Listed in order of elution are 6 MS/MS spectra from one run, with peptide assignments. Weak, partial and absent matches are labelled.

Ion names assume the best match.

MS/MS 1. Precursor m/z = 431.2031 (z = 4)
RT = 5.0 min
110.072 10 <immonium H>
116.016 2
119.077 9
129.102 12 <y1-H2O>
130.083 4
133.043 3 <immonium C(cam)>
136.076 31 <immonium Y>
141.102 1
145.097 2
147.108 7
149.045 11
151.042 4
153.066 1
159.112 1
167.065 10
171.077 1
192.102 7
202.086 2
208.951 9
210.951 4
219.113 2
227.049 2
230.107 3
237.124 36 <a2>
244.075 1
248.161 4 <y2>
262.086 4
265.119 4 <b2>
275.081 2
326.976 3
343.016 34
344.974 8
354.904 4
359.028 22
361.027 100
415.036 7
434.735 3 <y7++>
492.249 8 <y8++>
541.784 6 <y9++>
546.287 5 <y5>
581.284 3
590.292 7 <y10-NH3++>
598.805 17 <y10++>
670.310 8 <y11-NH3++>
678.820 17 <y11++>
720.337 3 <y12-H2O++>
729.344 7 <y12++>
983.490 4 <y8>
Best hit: TYTC[+57.0215]NVDH[+57.0215]KPSNTK
Chance of being right: 35%
Not ruled out: TYTC[+57.0215]NVDHK[+57.0215]PSNTK (confidence 35%)

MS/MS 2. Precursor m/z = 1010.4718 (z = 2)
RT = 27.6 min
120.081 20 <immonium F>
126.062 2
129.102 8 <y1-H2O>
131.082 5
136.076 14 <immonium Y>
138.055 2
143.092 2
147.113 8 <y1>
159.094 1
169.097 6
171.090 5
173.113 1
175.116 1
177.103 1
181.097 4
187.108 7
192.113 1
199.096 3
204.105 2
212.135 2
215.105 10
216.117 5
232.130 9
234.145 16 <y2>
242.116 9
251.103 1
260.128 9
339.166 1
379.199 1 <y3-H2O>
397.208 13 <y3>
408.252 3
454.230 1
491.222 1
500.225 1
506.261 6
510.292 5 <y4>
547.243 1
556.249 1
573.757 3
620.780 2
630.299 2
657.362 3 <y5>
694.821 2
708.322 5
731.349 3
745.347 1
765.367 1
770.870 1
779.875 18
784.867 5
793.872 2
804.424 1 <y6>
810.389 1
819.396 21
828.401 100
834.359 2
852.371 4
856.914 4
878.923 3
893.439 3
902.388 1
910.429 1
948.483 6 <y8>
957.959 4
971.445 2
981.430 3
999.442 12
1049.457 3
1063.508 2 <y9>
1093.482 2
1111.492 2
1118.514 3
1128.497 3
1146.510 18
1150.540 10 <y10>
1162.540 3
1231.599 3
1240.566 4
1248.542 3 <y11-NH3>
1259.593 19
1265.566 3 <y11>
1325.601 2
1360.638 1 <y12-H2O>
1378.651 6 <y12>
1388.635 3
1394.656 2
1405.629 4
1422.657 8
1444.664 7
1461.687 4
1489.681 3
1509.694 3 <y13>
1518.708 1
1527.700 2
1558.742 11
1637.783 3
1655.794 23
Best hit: NTTPPMLDSDGSFFLYSK
Chance of being right: 99%
Backbone bonds with an ion: 12 of 17; Protein's organism: Homo sapiens; Residues whose order the peaks leave open: N1-P5, G11-S12

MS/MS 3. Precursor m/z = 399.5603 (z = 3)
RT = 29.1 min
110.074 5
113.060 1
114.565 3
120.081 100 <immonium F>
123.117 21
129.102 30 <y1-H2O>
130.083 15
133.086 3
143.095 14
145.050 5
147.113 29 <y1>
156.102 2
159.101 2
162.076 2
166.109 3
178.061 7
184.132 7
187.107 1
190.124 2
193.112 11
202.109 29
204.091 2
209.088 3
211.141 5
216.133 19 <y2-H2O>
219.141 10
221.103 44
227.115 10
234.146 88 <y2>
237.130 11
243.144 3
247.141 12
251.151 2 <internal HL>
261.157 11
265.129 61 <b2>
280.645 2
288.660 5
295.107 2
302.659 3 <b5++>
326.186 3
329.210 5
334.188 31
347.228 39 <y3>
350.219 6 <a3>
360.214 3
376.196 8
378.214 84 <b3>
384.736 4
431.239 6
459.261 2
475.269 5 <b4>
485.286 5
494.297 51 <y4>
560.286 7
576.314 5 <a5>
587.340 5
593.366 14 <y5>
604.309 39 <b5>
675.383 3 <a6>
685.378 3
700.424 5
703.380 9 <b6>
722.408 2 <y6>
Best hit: [+26.0157]-THLPEVFLSK
Chance of being right: 80%

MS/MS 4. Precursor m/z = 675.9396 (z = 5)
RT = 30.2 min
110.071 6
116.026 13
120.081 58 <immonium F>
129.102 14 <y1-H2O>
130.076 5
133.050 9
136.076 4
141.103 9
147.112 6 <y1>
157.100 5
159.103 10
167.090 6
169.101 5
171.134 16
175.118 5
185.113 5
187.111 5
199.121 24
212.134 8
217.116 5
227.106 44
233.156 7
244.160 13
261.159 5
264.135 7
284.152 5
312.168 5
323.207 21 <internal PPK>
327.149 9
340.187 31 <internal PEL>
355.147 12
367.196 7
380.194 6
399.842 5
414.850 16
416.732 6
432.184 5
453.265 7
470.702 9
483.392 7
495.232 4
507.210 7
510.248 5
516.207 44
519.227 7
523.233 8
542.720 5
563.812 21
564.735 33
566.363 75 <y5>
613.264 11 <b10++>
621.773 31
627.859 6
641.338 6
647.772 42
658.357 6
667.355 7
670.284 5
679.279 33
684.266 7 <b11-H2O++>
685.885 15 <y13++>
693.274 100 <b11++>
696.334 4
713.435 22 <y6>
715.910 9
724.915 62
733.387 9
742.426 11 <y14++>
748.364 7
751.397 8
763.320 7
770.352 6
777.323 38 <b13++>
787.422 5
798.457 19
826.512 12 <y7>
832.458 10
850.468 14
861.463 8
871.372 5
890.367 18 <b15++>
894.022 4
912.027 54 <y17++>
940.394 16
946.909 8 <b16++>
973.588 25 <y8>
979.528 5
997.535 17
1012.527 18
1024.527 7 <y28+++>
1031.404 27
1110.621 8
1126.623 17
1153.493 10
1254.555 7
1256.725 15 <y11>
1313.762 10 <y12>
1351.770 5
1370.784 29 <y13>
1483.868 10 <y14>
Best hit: [+57.0215]-SC[+57.0215]DTPPPC[+57.0215]PRC[+57.0215]PAPELLGGPSVFLFPPKPK
Chance of being right: 15%
Not ruled out: SC[+57.0215]D[+57.0215]TPPPC[+57.0215]PRC[+57.0215]PAPELLGGPSVFLFPPKPK (confidence 10%)

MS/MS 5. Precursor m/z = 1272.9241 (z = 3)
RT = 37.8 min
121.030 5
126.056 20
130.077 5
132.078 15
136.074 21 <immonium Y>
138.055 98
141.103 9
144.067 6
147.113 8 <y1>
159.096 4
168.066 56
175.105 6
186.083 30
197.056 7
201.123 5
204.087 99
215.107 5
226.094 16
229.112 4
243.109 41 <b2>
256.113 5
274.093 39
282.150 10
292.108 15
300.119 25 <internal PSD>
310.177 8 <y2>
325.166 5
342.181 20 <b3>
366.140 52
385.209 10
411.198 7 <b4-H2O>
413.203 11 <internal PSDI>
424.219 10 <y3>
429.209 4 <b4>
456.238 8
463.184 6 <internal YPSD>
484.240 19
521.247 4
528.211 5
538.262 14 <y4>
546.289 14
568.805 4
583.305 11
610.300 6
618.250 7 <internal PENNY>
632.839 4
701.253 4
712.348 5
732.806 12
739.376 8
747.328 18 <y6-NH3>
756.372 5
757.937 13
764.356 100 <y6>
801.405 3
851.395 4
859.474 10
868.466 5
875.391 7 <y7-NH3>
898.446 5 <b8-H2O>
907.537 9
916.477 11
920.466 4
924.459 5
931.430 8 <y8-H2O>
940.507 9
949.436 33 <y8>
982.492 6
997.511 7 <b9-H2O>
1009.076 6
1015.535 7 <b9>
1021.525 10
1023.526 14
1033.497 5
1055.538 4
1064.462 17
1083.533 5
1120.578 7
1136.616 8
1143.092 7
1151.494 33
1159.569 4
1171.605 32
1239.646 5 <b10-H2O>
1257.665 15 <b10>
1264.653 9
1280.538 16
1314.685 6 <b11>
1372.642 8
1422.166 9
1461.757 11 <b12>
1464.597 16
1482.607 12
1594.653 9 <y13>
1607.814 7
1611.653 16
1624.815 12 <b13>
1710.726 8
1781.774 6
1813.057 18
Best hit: NQVSLTC[+57.0215]LVK[+114.0317]GFYPSDISVEWESNGQPENNYK
Chance of being right: 40%

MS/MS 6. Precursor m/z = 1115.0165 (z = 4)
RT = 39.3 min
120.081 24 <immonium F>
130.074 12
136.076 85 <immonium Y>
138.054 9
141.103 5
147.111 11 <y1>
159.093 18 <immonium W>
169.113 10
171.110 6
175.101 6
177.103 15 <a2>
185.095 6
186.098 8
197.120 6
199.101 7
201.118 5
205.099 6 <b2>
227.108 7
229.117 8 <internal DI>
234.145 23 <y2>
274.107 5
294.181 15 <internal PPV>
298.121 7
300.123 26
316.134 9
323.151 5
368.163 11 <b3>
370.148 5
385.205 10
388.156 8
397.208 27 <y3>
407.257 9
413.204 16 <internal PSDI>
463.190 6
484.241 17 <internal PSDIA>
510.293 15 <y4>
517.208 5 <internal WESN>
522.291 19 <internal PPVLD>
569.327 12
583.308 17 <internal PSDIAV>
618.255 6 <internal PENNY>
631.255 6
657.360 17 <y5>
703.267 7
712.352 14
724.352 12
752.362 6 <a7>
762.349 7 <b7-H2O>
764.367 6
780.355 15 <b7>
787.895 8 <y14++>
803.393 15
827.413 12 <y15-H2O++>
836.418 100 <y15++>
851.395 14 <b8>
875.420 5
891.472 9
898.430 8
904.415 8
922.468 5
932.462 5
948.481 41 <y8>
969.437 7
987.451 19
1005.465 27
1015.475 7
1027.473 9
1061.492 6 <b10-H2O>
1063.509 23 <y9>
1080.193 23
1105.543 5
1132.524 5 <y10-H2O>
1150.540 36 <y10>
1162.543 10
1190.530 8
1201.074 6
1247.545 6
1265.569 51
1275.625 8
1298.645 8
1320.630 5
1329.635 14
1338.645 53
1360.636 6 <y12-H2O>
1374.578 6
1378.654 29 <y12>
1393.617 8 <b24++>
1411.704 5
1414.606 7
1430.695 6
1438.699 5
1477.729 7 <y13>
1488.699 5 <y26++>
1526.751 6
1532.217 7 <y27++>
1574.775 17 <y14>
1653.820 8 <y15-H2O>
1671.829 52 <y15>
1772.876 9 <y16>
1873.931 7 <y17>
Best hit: GFYPSDIAVEWESNGQPENNYK[+58.0055]TTPPVLDSDGSFFLYSK
Chance of being right: 65%

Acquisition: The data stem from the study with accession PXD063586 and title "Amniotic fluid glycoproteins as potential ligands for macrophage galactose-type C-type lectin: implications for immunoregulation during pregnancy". Sample from Homo sapiens. The study tests whether human amniotic fluid glycoproteins bind the macrophage galactose-type C-type lectin (MGL, CLEC10A), a possible immunoregulatory route during pregnancy. Amniotic fluid proteins were isolated by MGL pull-down and by the GalNAc-binding lectins WFL and VVL, and identified by LC-MS/MS. MGL-isolated proteins were also separated by gel into fractions. Sample details: material: amniotic fluid. The peptides come from proteins digested with trypsin. The instrument in this experiment was Orbitrap Exploris 480.